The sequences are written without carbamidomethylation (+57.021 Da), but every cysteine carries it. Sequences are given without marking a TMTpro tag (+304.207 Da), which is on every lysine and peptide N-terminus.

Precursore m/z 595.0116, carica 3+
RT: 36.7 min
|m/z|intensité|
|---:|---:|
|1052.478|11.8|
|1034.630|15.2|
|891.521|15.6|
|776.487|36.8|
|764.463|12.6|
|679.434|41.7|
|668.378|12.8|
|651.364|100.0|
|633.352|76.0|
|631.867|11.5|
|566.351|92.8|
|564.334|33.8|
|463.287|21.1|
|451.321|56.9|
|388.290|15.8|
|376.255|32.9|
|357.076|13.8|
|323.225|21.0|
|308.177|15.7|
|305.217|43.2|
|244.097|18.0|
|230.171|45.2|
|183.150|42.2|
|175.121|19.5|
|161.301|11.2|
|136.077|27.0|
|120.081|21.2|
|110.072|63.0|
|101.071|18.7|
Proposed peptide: ASTSLQDPLDK
Match confidence: 0.99
Mods: only the fixed ones
Chemical formula: C65[13C]14H133N15[15N]4O26
Calculated mass: 1782.0020 Da
Matched intensity: 60%
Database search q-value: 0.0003
Source protein: Double-stranded RNA-binding protein Staufen homolog 2 (Stau2, Q8CJ67)
Protein positions: 377-387
Organism: Mus musculus
Order not fixed by the main ion series: L5-Q6
Assignments:
| m/z | ion |
|---|---|
| 451.321 | y1 |
| 566.351 | y2 |
| 679.434 | y3 |
| 776.487 | y4 |
| 891.521 | y5 |
| 376.255 | b1 |
| 463.287 | b2 |
| 564.334 | b3 |
| 651.364 | b4 |
| 633.352 | b4-H2O |
| 101.071 | Imm-Q |
| 305.217 | cleaved tag |

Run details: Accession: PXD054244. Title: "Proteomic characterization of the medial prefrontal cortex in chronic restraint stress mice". The sample was obtained from Mus musculus. Sample details: material: medial prefrontal cortex. Digestion was done with trypsin. MS used: Orbitrap Fusion Lumos.